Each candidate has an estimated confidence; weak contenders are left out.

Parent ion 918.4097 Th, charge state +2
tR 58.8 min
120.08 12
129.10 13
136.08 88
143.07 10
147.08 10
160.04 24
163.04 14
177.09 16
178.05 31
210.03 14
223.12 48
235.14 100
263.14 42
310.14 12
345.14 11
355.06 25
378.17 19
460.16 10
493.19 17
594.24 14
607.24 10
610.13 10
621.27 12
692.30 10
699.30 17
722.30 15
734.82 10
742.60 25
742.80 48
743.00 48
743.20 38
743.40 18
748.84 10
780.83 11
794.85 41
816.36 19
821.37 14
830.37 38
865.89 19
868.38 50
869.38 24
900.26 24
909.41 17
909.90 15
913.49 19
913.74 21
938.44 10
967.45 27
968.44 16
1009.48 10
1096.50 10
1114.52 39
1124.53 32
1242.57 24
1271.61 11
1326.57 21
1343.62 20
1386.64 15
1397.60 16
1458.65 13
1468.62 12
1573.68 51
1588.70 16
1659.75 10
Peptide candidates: {"YVDDTQFVRFDSDAAS": "99%"}
Modified residues: none; Precursor mass error: +2.1 ppm; Intensity explained: 57%; Bonds covered: 13 of 15; Measured neutral mass: 1834.805 Da
Explained peaks:
177.09  y2
868.38  y8
967.45  y9
1114.52  y10
1242.57  y11
1343.62  y12
1458.65  y13
1573.68  y14
263.14  b2
378.17  b3
493.19  b4
594.24  b5
722.30  b6
869.38  b7
968.44  b8
1124.53  b9
1271.61  b10
1386.64  b11
1588.70  b13
794.85  b13++
1659.75  b14
830.37  b14++
865.89  b15++
345.14  y4-H2O
1096.50  y10-H2O
821.37  b14-H2O++
235.14  a2
909.41  parent-H2O++
909.90  parent-NH3++
120.08  imm(F)
136.08  imm(Y)

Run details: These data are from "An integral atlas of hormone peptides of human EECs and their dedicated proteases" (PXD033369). Sampled organism(s): Homo sapiens. Sample conditions: genotype: CPE knockout. Digestion: none; peptides measured without protease treatment. Measurements were performed with Orbitrap Exploris 480 as the instrument.